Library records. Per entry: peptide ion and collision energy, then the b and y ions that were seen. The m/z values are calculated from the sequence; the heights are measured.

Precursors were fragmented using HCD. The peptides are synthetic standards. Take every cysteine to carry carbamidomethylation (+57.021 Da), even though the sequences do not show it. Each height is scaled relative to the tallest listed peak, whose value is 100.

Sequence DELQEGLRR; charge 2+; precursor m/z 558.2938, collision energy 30
500.780:100 = y(8)++
436.259:52 = y(7)++
245.077:30 = b(2)
175.119:21 = y(1)
941.469:13 = b(8)
358.161:8 = b(3)
251.166:7 = y(4)++
379.717:6 = y(6)++
630.368:5 = y(5)
758.427:5 = y(6)
486.219:3 = b(4)
615.262:3 = b(5)
315.688:2 = y(5)++

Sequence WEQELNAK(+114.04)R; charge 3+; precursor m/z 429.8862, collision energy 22
602.337:100 = y(4)
573.230:73 = b(4)
488.294:71 = y(3)
417.257:44 = y(2)
301.672:23 = y(4)++
486.765:23 = y(7)++
316.129:22 = b(2)
551.286:22 = y(8)++
175.119:17 = y(1)
244.651:14 = y(3)++
444.188:14 = b(3)
686.314:12 = b(5)
358.214:11 = y(5)++
715.421:9 = y(5)
800.357:6 = b(6)
422.735:4 = y(6)++
844.464:4 = y(6)
209.132:1 = y(2)++
871.394:1 = b(7)

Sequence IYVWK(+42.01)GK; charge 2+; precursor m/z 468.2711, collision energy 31
659.388:100 = y(5)
560.319:63 = y(4)
374.240:51 = y(3)
822.451:43 = y(6)
277.155:39 = b(2)
204.134:7 = y(2)
147.113:4 = y(1)
330.197:2 = y(5)++
376.223:2 = b(3)

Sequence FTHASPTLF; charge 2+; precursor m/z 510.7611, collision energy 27
166.086:100 = y(1)
742.352:52 = b(7)
855.436:50 = b(8)
544.251:34 = b(5)
279.170:25 = y(2)
457.219:14 = b(4)
428.222:10 = b(8)++
371.680:6 = b(7)++
386.182:5 = b(3)
477.271:3 = y(4)
321.156:2 = b(6)++
641.304:2 = b(6)

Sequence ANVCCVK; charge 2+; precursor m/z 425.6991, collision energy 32
566.242:100 = y(4)
186.087:75 = b(2)
665.311:65 = y(5)
406.212:44 = y(3)
147.113:38 = y(1)
779.354:16 = y(6)
285.156:14 = b(3)
246.181:13 = y(2)
333.159:4 = y(5)++